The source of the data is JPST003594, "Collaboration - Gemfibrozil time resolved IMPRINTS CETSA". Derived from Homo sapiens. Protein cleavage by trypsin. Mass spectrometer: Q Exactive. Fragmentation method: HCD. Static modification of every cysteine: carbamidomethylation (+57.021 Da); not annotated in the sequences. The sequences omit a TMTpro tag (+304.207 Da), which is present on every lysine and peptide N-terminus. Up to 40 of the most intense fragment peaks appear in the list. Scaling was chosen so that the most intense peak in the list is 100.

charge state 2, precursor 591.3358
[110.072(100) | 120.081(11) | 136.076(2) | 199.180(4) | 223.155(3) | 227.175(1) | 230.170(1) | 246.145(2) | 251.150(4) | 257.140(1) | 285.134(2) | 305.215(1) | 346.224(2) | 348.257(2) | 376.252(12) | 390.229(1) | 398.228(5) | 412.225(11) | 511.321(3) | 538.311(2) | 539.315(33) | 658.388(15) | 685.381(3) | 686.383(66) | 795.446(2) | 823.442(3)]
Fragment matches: {"246.145": "y2", "376.252": "b1", "539.315": "b2", "686.383": "b3", "823.442": "b4", "412.225": "b4^2", "348.257": "a1", "511.321": "a2", "658.388": "a3", "795.446": "a4", "199.180": "internal LL-CO", "223.155": "internal HL-CO", "227.175": "internal LL", "251.150": "internal HL", "257.140": "internal FH-CO", "285.134": "internal FH", "110.072": "Imm-H", "120.081": "Imm-F", "136.076": "Imm-Y", "305.215": "cleaved tag"}
Proposed peptides:
- AYFHLLN	90%
Molecular formula: C51[13C]7H85N11[15N]2O13
Error: +0.4 ppm
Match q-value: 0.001